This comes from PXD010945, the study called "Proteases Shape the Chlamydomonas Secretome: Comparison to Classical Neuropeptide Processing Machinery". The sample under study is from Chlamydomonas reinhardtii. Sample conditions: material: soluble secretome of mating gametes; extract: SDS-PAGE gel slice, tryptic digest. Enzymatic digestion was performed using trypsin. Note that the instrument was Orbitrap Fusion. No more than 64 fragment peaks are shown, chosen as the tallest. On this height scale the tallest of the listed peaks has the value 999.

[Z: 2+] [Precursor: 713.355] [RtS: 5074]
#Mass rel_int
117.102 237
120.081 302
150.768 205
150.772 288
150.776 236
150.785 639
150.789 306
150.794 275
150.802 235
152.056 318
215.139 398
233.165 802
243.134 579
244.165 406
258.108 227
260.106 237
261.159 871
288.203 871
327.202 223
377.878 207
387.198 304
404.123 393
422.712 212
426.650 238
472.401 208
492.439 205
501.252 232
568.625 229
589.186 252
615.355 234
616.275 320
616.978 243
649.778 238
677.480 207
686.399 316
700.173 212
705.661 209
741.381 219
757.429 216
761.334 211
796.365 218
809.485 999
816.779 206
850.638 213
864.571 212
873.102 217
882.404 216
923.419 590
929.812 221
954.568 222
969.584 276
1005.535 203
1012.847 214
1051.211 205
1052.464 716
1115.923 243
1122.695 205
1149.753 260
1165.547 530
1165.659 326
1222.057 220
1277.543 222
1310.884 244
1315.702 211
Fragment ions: 120.08: Imm-F | 233.17: a(2) | 261.16: b(2) | 288.20: y(2) | 923.42: y(7) | 1052.46: y(8) | 1165.55: y(9)
Matches: {"LFLEQDNYDIR": "90%"}
Modifications: none
Monoisotopic mass: 1424.6936 Da
Explained intensity: 23%
Cleavages seen: 4 of 10
Organism: Chlamydomonas reinhardtii